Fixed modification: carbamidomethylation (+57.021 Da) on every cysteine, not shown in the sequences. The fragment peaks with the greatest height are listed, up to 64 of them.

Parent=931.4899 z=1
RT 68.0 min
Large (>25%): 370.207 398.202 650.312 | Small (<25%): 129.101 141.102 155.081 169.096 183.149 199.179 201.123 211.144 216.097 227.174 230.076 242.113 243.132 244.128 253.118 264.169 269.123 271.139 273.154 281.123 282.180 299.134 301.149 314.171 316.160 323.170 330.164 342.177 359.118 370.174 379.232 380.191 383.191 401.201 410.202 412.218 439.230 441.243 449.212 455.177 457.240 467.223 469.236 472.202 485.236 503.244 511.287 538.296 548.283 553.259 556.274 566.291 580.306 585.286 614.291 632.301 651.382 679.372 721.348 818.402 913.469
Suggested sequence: IPAPGSGVSF (prob. 0.99)
Mods: none
Molecular formula: C43H66N10O13
Error: +1.7 ppm
Matched intensity: 63%
Bonds covered: 6 of 9
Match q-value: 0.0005
From protein: Serine/threonine-protein kinase D2 (PRKD2, Q9BZL6)
Location: 38-47
Order taken from the database: G5-G7, S9-F10
Fragment annotation: 253.118 -> y2 | 553.259 -> y6 | 650.312 -> y7 | 721.348 -> y8 | 818.402 -> y9 | 211.144 -> b2 | 282.180 -> b3 | 379.232 -> b4 | 580.306 -> b7 | 679.372 -> b8 | 632.301 -> y7-H2O | 183.149 -> a2 | 651.382 -> a8 | 913.469 -> prec-H2O | 242.113 -> internal-PGS | 244.128 -> internal-SGV | 299.134 -> internal-PGSG | 301.149 -> internal-GSGV | 323.170 -> internal-PAPG | 398.202 -> internal-PGSGV | 410.202 -> internal-PAPGS | 467.223 -> internal-PAPGSG | 485.236 -> internal-PGSGVS

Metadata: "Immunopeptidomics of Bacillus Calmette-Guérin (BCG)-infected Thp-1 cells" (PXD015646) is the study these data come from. Experimental condition: organism: Homo sapiens infected with Mycobacterium bovis BCG; strain: THP-1; material: macrophage-like cells (PMA-differentiated); treatment: infection with BCG-GFP; extract: HLA class I-bound peptides (W6/32 immunoprecipitation); fraction: pooled odd HPLC fractions. No protease was added before measurement. Spectrometer: Orbitrap Fusion Lumos.